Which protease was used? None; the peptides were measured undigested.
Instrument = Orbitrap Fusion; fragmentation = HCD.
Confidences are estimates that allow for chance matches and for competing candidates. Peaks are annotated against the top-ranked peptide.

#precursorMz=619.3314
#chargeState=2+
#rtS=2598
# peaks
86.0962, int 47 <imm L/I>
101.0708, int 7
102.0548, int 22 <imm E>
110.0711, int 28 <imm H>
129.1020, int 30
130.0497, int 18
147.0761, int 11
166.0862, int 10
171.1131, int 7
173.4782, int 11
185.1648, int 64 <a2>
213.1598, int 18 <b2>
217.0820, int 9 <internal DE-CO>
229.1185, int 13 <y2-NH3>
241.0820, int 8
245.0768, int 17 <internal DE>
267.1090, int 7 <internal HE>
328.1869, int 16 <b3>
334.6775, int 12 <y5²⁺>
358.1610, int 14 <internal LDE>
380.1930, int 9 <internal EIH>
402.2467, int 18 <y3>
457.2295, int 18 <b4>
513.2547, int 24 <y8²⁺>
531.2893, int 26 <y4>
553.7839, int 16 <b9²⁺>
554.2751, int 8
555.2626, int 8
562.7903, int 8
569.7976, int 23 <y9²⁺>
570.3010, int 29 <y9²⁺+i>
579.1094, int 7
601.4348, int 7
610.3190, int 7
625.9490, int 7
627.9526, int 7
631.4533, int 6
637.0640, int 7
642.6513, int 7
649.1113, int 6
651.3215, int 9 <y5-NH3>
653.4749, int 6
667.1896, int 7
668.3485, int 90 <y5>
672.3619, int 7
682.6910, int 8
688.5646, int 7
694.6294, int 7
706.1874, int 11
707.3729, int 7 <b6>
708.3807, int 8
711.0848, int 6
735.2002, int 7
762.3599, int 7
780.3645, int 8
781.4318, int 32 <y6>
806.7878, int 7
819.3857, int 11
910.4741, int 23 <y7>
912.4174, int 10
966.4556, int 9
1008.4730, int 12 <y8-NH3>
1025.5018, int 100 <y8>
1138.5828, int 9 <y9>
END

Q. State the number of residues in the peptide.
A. Residues: 10.

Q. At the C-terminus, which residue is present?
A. Leucine or isoleucine (L/I)

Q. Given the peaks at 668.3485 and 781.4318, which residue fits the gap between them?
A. The difference is 113.0833, which corresponds to leucine or isoleucine (L/I), residue mass 113.0841.

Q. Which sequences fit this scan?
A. VLDEIHERNL, probability 99%

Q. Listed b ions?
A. b2, b3, b4, b6 and b9.

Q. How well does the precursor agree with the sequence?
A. With a calculated m/z of 619.3304, the error comes to +1.6 ppm.